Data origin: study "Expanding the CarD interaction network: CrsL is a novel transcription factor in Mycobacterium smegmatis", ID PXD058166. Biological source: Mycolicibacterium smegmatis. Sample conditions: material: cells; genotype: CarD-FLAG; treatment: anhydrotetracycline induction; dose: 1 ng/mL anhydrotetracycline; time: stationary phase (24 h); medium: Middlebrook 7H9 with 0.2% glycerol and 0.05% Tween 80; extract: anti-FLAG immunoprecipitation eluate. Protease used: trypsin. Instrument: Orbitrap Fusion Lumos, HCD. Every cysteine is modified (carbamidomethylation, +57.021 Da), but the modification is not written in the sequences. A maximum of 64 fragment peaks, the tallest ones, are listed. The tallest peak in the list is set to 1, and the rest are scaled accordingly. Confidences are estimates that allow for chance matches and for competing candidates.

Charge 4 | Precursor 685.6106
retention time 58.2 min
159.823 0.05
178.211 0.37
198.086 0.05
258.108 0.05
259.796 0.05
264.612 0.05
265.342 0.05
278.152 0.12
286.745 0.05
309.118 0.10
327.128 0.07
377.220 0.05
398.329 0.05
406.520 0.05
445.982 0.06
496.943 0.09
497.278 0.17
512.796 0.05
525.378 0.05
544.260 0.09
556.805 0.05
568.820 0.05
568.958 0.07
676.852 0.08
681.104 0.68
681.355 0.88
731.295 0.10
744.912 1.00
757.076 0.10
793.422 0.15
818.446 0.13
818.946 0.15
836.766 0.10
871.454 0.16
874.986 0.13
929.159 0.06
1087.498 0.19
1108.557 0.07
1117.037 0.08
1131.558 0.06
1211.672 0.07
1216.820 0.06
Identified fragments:
278.152,y_2 +MK
377.220,y_3 +V
744.912,y_13++
496.943,y_13+++
818.446,y_14++ +F
874.986,y_15++ +L
198.086,b_2-H2O
327.128,b_3-NH3
731.295,b_6-NH3
1087.498,b_9-NH3
1117.037,b_19-NH3++
681.104,prec-H2O++++
681.355,prec-NH3++++
258.108,QE internal
818.946,y_14++ M+1
Candidate peptides: {"QSQEQFDKLFPGFRTEPLTLVMK": "60%"}